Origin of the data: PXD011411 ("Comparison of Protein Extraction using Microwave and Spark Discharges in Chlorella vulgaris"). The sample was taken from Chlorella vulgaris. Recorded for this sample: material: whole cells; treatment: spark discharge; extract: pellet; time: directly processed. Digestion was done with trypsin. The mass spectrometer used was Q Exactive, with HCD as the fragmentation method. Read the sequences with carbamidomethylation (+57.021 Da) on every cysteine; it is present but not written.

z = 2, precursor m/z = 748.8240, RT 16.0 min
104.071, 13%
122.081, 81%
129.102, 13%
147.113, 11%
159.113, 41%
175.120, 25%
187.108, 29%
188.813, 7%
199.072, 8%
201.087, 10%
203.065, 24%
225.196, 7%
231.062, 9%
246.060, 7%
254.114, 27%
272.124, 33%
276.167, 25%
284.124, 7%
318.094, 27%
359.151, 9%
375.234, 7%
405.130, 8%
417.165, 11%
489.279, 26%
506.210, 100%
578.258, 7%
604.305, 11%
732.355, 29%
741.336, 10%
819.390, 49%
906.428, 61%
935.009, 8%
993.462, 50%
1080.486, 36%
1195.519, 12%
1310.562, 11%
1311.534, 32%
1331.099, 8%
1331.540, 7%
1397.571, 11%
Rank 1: VSDDSSSSQDNVTR
ID confidence: almost certain, 99%
Other candidates: none in contention
Elemental formula: C56H93N19O29
Theoretical neutral mass: 1495.6387 Da
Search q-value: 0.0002
Protein: V-type proton ATPase subunit G (D9Q98_008603, A0A9D4YUD8)
Residues the ladder does not order: none
Ion assignments: a2 (159.113) | y1 (175.120) | b2 (187.108) | int. SD (203.065) | int. DD (231.062) | y2 (276.167) | b3-H2O (284.124) | int. SDD (318.094) | y3 (375.234) | b4 (417.165) | y4 (489.279) | y5 (604.305) | y6 (732.355) | y7 (819.390) | y8 (906.428) | y9 (993.462) | y10 (1080.486) | y11 (1195.519) | y12 (1310.562) | y13 (1397.571)